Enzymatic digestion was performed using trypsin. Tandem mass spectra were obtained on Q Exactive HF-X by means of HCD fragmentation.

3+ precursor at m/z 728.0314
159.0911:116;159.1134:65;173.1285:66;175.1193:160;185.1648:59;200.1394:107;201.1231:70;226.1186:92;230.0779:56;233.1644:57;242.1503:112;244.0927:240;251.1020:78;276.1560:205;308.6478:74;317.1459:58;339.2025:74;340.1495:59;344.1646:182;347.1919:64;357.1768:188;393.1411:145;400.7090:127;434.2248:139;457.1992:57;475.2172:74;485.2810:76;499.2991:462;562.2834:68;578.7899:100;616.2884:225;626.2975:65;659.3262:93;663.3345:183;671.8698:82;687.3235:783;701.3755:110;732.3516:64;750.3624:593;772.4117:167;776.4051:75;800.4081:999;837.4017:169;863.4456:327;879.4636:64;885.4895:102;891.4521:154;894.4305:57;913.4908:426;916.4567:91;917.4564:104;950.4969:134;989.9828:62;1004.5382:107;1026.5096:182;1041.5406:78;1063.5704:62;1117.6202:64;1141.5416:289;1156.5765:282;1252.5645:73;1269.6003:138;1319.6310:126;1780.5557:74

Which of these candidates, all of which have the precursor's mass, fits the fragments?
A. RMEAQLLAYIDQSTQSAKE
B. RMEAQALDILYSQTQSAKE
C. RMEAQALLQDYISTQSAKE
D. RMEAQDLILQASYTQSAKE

C, RMEAQALLQDYISTQSAKE.

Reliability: 99%
Fragment matches: 173.1285 [internal IS-CO]; 200.1394 [internal AK]; 201.1231 [internal IS]; 242.1503 [internal LQ]; 244.0927 [internal QD]; 276.1560 [y2]; 308.6478 [b5++]; 317.1459 [internal STQ]; 344.1646 [b6++]; 347.1919 [y3]; 357.1768 [internal LQD]; 400.7090 [b7++]; 434.2248 [y4]; 562.2834 [y5]; 578.7899 [b10++]; 616.2884 [b5]; 626.2975 [y11-H2O++]; 659.3262 [a6]; 663.3345 [y6]; 687.3235 [b6]; 732.3516 [y7-H2O]; 750.3624 [y7]; 772.4117 [a7]; 800.4081 [b7]; 863.4456 [y8]; 913.4908 [b8]; 1026.5096 [y9]; 1041.5406 [b9]; 1141.5416 [y10]; 1156.5765 [b10]; 1252.5645 [y11-NH3]; 1269.6003 [y11]; 1319.6310 [b11]